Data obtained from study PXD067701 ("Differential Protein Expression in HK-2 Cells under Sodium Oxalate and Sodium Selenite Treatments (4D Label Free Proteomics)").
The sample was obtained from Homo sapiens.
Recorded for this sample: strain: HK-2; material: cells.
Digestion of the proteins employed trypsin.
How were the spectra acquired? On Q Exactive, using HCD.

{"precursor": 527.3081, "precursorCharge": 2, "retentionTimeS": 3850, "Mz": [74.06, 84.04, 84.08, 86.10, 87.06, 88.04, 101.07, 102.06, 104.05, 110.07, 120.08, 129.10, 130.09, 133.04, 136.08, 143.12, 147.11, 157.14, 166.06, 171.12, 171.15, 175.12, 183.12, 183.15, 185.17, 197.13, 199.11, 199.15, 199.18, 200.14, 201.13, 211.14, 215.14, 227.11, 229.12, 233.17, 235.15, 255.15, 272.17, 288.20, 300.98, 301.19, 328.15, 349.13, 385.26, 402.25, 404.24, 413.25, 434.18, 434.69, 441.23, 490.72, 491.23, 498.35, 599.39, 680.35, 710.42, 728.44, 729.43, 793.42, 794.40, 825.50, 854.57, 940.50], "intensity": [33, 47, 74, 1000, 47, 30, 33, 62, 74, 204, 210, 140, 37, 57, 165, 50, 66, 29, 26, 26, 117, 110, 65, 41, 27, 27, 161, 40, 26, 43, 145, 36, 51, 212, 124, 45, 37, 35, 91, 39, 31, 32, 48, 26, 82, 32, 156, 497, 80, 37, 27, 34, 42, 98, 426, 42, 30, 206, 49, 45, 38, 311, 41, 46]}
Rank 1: IDPETLLPR 0.99
Modified residues: none; Formula: C47H80N12O15; Theoretical neutral mass: 1052.5866 Da; Bond coverage: 7 of 8; Protein match: Cullin-associated NEDD8-dissociated protein 1 (CAND1, Q86VP6); Taxon: Homo sapiens; Neutral mass: 1052.602 Da
Fragment annotation:
175.12	y1
272.17	y2
385.26	y3
498.35	y4
599.39	y5
728.44	y6
825.50	y7
413.25	y7^2
229.12	b2
255.15	y2-NH3
404.24	y7-H2O^2
201.13	a2
183.15	int LP-CO
197.13	int TL-H2O
199.11	int PE-CO
211.14	int LP
215.14	int TL
227.11	int PE
74.06	Imm-T
84.04	Imm-E-H2O
86.10	Imm-L/I
88.04	Imm-D
102.06	Imm-E